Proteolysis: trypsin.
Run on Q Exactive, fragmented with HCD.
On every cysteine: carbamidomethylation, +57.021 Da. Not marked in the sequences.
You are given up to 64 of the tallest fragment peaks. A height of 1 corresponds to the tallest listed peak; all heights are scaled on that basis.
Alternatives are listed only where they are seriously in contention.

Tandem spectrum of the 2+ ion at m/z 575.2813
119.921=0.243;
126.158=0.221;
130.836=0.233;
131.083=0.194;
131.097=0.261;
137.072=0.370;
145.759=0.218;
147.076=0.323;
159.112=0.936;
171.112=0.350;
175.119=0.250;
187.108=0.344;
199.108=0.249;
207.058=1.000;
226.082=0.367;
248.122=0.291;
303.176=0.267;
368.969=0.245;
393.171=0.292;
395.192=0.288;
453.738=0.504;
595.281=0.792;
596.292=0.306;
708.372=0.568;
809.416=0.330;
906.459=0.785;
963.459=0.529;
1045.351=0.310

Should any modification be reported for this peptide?
Negative.

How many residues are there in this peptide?
10 residues long.

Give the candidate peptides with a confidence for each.
ENPTLYEGAR
Posterior probability: 99%

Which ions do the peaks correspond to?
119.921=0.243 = n/a;
126.158=0.221 = n/a;
130.836=0.233 = n/a;
131.083=0.194 = n/a;
131.097=0.261 = n/a;
137.072=0.370 = n/a;
145.759=0.218 = n/a;
147.076=0.323 = n/a;
159.112=0.936 = n/a;
171.112=0.350 = n/a;
175.119=0.250 = y1;
187.108=0.344 = n/a;
199.108=0.249 = n/a;
207.058=1.000 = n/a;
226.082=0.367 = b2-H2O;
248.122=0.291 = n/a;
303.176=0.267 = y3;
368.969=0.245 = n/a;
393.171=0.292 = n/a;
395.192=0.288 = n/a;
453.738=0.504 = y8++;
595.281=0.792 = y5;
596.292=0.306 = n/a;
708.372=0.568 = y6;
809.416=0.330 = y7;
906.459=0.785 = y8;
963.459=0.529 = n/a;
1045.351=0.310 = n/a

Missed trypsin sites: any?
No site was missed.

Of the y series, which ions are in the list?
y1, y3, y5, y6, y7 and y8.

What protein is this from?
protein disulfide-isomerase (LOC112281774, A0A2K1KN59), residues 252 to 261.